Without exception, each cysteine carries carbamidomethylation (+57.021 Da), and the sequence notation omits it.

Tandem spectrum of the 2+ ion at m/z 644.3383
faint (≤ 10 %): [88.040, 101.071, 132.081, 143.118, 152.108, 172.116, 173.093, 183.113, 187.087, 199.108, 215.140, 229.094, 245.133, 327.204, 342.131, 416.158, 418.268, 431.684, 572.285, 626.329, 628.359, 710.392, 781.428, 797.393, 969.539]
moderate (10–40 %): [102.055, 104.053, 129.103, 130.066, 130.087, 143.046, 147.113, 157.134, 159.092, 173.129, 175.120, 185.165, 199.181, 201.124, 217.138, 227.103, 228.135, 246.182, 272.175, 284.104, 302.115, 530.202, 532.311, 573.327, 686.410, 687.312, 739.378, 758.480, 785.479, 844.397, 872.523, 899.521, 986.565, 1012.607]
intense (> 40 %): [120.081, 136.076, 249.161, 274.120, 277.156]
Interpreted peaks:
a1: 88.040
y1-H2O: 129.103
y1-NH3: 130.087
y1: 147.113
imm W: 159.092
y2: 246.182
a2: 274.120
b2-H2O: 284.104
b2: 302.115
b3: 416.158
y4: 418.268
b4: 530.202
y5: 532.311
y7: 758.480
y8: 872.523
y9-NH3: 969.539
y9: 986.565
Suggested sequence: DWNNILNTAVK
Confidence: 0.99
PTMs: none; Theoretical neutral mass: 1286.6619 Da; Mass error: +0.1 ppm; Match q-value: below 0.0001; Neutral mass: 1286.662 Da; Residues whose order the peaks leave open: D1-W2, T8-A9

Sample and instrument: Sample conditions: organism: mouse cecal microbiota; treatment: 100% U-13C glucose labelling; medium: deoxygenated M9 medium with 0.3 g/L sodium thioglycolate; setting: anaerobic incubation. Digest: trypsin. Fragment spectra were generated by HCD and measured on Orbitrap Fusion Lumos.